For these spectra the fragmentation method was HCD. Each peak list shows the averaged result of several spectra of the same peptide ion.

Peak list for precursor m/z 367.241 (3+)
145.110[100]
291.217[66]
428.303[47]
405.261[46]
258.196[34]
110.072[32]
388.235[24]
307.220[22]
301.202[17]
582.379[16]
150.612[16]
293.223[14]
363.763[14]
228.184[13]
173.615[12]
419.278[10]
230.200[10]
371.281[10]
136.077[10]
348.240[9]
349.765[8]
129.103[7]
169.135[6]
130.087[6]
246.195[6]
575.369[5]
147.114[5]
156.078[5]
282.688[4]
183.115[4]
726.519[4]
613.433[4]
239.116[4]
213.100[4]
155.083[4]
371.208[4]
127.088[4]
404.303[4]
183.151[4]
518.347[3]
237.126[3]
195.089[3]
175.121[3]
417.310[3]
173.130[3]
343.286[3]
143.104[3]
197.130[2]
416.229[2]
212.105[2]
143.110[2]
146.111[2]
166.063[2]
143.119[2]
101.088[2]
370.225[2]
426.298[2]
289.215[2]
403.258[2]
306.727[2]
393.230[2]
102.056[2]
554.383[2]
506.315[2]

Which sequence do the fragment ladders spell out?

Precursor record: m/z 367.241 | charge 3+ | neutral mass 1098.701 Da.

y ladder, starting at 19.018 for water plus a proton, read from the C-terminus:
y1 291.217: +272.199 = K(+144.10)
y2 405.261: +114.044 = N
y3 518.347: +113.086 = L/I
y4 575.369: +57.022 = G
From the end of the y ladder to the whole peptide (MH+): 524.34 = a gap (residues unknown)

Series: b; read from: N-terminus; start: a proton (1.007):
b1 258.196: +257.189 = L/I with the terminal +144.10
b2 371.281: +113.085 = L/I
b3 428.303: +57.022 = G
b5 582.379: +154.076 = a gap that could be G + P
Delta mass, final b ion to full peptide (MH+ minus water): 499.32 = a gap (residues unknown)

Given the precursor mass, the b ion at 428.303 and the y ion at 575.369 break bonds that are 97.04 apart: P

The peptide [iTRAQ4plex]-ILGPGLNK[iTRAQ4plex] is the match, with a theoretical mass of 1098.700 Da. The steps do not tell L from I, so the letters chosen there are not shown by the ladders.

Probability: 99%
Fragment annotation: 145.110 cleaved tag | 291.217 y1 | 428.303 b3 | 405.261 y2 | 258.196 b1 | 388.235 y2-17 | 582.379 b5 | 230.200 a1 | 371.281 b2 | 575.369 y4 | 518.347 y3 | 343.286 a2 | 212.105 internal-GPG | 146.111 y1^2 | 554.383 a5